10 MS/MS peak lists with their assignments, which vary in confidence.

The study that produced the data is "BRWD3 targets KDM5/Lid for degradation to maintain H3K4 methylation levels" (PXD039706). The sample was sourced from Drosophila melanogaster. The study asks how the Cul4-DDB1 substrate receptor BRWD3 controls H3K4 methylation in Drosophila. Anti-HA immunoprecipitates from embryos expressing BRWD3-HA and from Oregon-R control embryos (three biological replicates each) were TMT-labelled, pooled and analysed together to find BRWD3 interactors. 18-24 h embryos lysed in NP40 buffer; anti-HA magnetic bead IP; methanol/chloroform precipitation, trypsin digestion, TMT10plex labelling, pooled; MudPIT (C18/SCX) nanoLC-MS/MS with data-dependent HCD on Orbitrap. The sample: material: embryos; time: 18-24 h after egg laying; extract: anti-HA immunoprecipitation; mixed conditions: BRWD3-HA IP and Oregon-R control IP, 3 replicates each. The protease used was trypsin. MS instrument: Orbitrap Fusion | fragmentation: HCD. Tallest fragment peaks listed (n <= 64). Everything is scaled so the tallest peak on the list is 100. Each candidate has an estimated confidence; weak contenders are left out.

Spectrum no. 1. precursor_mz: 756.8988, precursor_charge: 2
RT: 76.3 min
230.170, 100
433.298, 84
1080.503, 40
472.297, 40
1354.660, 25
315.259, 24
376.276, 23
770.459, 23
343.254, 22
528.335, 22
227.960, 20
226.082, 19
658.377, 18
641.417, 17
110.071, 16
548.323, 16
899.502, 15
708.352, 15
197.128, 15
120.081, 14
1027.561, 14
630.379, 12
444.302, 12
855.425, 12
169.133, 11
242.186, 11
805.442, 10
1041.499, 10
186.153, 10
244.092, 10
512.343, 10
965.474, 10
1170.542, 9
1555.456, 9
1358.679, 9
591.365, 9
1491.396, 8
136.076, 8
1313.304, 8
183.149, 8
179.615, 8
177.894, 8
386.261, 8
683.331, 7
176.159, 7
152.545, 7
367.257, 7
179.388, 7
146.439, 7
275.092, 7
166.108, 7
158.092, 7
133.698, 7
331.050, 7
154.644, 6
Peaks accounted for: 376.276: y1 +K(+229.16), 433.298: y2 +G, 548.323: y3 +N(+0.98), 708.352: y4 +C(+57.02), 855.425: y5 +F, 1041.499: y6 +W, 1170.542: y7 +E, 343.254: b1 +(+229.16)-I, 472.297: b2 +E, 658.377: b3 +W, 805.442: b4 +F, 965.474: b5 +C(+57.02), 1080.503: b6 +N(+0.98), 315.259: a1, 444.302: a2, 630.379: a3, 120.081: immonium F, 230.170: cleaved tag
Best candidate: (+229.16)-IEWFC(+57.02)N(+0.98)GK(+229.16) (almost certain, 99%)

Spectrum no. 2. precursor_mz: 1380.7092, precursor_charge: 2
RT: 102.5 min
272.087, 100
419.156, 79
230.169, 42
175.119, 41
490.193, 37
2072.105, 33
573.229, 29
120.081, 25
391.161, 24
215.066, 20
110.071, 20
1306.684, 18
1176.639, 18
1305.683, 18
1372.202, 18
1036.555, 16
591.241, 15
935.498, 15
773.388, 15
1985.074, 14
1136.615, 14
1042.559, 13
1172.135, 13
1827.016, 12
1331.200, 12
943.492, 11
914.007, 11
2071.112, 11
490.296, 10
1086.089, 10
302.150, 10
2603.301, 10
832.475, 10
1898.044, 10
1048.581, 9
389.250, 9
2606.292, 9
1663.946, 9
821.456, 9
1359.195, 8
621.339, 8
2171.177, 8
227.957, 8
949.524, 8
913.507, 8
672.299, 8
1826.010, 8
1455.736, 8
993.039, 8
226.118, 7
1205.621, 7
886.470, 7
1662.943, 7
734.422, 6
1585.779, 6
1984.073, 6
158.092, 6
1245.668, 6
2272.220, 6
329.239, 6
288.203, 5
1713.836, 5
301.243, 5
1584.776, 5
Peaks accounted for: 175.119: y1 +R, 288.203: y2 +L, 389.250: y3 +T, 490.296: y4 +T, 621.339: y5 +M, 734.422: y6 +L, 821.456: y7 +S, 935.498: y8 +N, 1048.581: y9 +L, 1176.639: y10 +Q, 1305.683: y11 +E, 1455.736: b12, 1584.776: b13 +E, 158.092: y1-NH3, 1372.202: p-NH3++, 120.081: immonium F, 230.169: cleaved tag, 1306.684: y11 13C, 1585.779: b13 13C
Best candidate: (+229.16)-GGGFATVSSAYK(+100.02)EQLNSLMTTLR (highly likely, 85%); or other (less likely, 15%)

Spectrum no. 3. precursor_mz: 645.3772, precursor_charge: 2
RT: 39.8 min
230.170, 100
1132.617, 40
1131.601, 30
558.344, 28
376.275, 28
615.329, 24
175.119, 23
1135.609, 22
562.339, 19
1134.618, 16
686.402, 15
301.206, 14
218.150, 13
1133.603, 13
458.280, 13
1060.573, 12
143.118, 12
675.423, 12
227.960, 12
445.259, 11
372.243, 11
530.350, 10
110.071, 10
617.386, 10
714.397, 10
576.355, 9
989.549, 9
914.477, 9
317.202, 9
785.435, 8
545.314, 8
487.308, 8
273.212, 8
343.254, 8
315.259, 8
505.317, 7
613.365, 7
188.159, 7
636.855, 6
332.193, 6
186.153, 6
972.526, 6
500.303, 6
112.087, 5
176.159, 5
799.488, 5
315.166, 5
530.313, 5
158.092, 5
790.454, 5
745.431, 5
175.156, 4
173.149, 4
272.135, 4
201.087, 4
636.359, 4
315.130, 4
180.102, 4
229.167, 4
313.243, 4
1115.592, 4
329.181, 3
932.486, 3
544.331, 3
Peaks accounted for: 376.275: y1 +K(+229.16), 505.317: y2 +E, 576.355: y3 +A, 675.423: y4 +V, 790.454: y5 +D, 989.549: y7 +AQ, 301.206: b1 +(+229.16)-A, 372.243: b2 +A, 500.303: b3 +Q, 615.329: b4 +D, 714.397: b5 +V, 785.435: b6 +A, 914.477: b7 +E, 487.308: y2-H2O, 558.344: y3-H2O, 972.526: y7-NH3, 273.212: a1, 686.402: a5, 315.130: int AQD, 230.170: cleaved tag
Best candidate: (+229.16)-AAQDVAEK(+229.16) (almost certain, 99%)

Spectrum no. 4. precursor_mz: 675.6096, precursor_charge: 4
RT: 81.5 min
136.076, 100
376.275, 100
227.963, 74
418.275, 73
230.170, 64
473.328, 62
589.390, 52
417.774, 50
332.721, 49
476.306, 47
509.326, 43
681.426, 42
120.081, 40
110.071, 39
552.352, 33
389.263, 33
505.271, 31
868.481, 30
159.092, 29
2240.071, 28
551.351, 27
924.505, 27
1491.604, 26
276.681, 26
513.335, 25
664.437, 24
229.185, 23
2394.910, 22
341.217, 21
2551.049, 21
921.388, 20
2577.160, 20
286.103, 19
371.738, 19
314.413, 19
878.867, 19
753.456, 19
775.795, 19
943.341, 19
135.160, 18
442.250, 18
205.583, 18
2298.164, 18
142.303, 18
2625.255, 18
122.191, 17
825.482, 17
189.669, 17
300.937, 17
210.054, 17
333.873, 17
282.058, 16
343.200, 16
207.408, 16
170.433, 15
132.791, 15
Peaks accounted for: 376.275: y1 +K(+229.16), 513.335: y2 +H, 681.426: y4 +PA, 341.217: y4++, 825.482: y6 +GS, 476.306: b2 +(+229.16)-VF, 589.390: b3 +L, 924.505: b6 +YDG, 110.071: immonium H, 120.081: immonium F, 136.076: immonium Y, 230.170: cleaved tag
Best candidate: (+229.16)-VFLYDGTSSELVGEFGSPAHK(+229.16) selected as M+1 (highly likely, 90%)

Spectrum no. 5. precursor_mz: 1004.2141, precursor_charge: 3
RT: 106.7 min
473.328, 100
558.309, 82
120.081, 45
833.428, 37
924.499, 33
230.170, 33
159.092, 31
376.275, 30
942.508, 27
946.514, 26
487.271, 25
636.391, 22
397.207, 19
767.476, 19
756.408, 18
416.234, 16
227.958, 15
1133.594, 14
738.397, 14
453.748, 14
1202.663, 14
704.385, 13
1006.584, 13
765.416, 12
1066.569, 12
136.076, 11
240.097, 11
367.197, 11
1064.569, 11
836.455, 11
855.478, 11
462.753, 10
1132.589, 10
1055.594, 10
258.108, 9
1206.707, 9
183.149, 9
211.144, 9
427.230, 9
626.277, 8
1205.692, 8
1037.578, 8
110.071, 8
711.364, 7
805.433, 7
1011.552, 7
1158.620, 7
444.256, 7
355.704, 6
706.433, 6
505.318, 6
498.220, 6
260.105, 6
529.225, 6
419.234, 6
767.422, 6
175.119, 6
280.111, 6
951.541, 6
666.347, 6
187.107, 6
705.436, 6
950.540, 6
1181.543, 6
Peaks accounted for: 175.119: y1 +R, 444.256: y4 +PAT, 767.476: y7 +PLI, 1205.692: y11, 704.385: b4, 833.428: b5 +E, 946.514: b6 +I, 1132.589: b7 +W, 427.230: y4-NH3, 805.433: a5, 110.071: immonium H, 136.076: immonium Y, 159.092: immonium W, 230.170: cleaved tag, 1133.594: b7 13C
Best candidate: (+229.16)-MTLEEIWPLADYITVHTPLIPATR selected as M+1 (highly likely, 90%)

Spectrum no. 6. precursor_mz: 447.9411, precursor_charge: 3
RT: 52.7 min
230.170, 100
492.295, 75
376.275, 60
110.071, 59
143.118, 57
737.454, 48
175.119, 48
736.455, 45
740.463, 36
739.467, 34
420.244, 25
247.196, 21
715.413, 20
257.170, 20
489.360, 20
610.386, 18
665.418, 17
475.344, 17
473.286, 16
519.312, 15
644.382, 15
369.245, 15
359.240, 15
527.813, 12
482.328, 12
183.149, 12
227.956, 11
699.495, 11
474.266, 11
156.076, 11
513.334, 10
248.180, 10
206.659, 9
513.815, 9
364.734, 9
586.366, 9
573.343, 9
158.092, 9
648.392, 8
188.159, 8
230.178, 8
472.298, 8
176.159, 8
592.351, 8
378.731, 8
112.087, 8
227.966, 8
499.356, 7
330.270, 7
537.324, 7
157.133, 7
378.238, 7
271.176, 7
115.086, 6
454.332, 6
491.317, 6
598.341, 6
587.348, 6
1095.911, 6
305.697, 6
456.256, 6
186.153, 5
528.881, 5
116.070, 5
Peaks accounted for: 175.119: y1 +R, 359.240: y3 +AI, 473.286: y4 +N, 586.366: y5 +L, 715.413: y6 +Q(+0.98), 499.356: b2 +(+229.16)-RL, 378.731: b4++ +QQ(+0.98), 492.295: b6++ +LN, 527.813: b7++ +A, 158.092: y1-NH3, 271.176: y2-NH3, 456.256: y4-NH3, 482.328: b2-NH3, 610.386: b3-NH3, 305.697: b3-NH3++, 112.087: immonium R-NH3, 230.170: cleaved tag
Best candidate: (+229.16)-RLQQ(+0.98)LNAIR (more likely than not, 70%); or (+229.16)-RLQQLN(+0.98)AIR (less likely, 20%)
Same sequence; the site is what is uncertain.

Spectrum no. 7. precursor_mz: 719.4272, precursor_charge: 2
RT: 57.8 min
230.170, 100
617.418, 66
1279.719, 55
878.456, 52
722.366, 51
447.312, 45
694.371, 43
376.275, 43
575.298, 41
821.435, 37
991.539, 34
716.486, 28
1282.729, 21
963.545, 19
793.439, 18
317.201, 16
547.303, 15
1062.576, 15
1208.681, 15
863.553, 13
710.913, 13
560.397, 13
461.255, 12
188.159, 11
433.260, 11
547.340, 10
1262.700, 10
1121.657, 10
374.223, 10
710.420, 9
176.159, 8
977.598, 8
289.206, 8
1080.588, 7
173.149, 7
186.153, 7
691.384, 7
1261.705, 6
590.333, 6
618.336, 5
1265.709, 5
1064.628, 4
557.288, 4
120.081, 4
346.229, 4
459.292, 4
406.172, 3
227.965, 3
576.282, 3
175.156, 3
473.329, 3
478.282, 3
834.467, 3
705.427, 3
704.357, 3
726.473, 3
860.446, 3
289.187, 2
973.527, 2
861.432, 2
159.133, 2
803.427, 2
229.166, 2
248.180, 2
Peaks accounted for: 376.275: y1 +K(+229.16), 447.312: y2 +A, 560.397: y3 +I, 617.418: y4 +G, 716.486: y5 +V, 863.553: y6 +F, 977.598: y7 +N, 1064.628: y8 +S, 1121.657: y9 +G, 317.201: b1 +(+229.16)-S, 374.223: b2 +G, 461.255: b3 +S, 575.298: b4 +N, 722.366: b5 +F, 821.435: b6 +V, 878.456: b7 +G, 991.539: b8 +I, 1062.576: b9 +A, 557.288: b4-H2O, 704.357: b5-H2O, 803.427: b6-H2O, 860.446: b7-H2O, 861.432: b7-NH3, 973.527: b8-H2O, 289.206: a1, 346.229: a2, 433.260: a3, 547.303: a4, 694.371: a5, 793.439: a6, 963.545: a8, 710.420: p-H2O++, 710.913: p-NH3++, 406.172: int GSNF, 120.081: immonium F, 230.170: cleaved tag
Best candidate: (+229.16)-SGSNFVGIAK(+229.16) (almost certain, 99%)

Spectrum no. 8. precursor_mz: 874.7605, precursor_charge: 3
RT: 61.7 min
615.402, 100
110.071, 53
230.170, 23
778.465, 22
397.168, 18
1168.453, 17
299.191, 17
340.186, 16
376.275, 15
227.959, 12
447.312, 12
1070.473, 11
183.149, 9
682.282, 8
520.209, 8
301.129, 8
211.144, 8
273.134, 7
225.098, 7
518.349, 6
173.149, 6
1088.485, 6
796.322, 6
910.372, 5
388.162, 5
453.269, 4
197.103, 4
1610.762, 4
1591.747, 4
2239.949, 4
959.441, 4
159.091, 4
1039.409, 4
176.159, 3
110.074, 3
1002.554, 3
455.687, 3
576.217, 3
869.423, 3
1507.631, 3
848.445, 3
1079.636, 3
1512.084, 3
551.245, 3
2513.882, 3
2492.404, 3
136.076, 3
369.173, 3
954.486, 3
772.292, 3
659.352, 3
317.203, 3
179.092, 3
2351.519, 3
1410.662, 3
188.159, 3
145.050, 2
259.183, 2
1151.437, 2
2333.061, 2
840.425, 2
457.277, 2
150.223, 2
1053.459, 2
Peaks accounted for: 376.275: y1 +K(+229.16), 447.312: y2 +A, 518.349: y3 +A, 615.402: y4 +P, 778.465: y5 +Y, 1002.554: y7 +SH, 397.168: b1 +(+229.16)-S(+79.97), 551.245: b3 +PG, 682.282: b4 +M, 796.322: b5 +N, 910.372: b6 +N, 1039.409: b7 +E, 1168.453: b8 +E, 1507.631: b11 +PIE, 1088.485: b17++, 848.445: y13-NH3++, 453.269: b3-H3PO4, 1070.473: b8-H3PO4, 1151.437: b8-NH3, 369.173: a1, 183.149: int PI-CO, 197.103: int SH-CO, 211.144: int PI, 225.098: int SH, 273.134: int HY-CO, 301.129: int HY, 340.186: int EPI, 388.162: int SHY, 110.071: immonium H, 136.076: immonium Y, 230.170: cleaved tag
Best candidate: (+229.16)-S(+79.97)PGMNNEEPIELSHYPAAK(+229.16) (almost certain, 99%)

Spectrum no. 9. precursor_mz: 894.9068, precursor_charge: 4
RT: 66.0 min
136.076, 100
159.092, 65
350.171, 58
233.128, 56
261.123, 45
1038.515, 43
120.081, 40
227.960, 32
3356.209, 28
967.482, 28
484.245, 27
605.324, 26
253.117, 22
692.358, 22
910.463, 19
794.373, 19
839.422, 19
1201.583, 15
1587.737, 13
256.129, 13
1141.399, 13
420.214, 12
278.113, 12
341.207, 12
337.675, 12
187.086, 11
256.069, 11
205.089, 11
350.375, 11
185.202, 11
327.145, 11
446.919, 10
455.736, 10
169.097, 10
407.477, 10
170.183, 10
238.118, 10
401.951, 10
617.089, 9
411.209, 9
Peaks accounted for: 253.117: y2 +YA, 350.171: y3 +P, 605.324: b4, 692.358: b5 +S, 839.422: b6 +F, 910.463: b7 +A, 967.482: b8 +G, 1038.515: b9 +A, 1201.583: b10 +Y, 1587.737: b14, 169.097: int AP, 233.128: int YP-CO, 238.118: int SAP-H2O, 256.129: int SAP, 261.123: int YP, 278.113: int YN, 120.081: immonium F, 136.076: immonium Y, 159.092: immonium W
Best candidate: (+229.16)-FGGNSFAGAYNSNAWSAPASAGWSSGASSSYPYA (highly likely, 90%)

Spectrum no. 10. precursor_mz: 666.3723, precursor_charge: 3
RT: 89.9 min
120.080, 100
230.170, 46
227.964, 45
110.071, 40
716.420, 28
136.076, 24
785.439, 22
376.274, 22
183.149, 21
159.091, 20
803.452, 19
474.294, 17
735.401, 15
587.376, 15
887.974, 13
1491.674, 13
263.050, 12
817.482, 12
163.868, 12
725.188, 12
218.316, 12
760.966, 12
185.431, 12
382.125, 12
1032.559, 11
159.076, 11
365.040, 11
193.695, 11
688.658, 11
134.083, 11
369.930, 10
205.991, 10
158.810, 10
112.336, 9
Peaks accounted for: 376.274: y1 +K(+229.16), 735.401: y4 +NMN, 474.294: b2 +(+229.16)-ML, 587.376: b3 +L, 716.420: b4 +E, 803.452: b5 +S, 785.439: b5-H2O, 120.080: immonium F, 230.170: cleaved tag
Best candidate: (+229.16)-MLLESFTPLNMNK(+229.16) selected as M+1 (almost certain, 99%)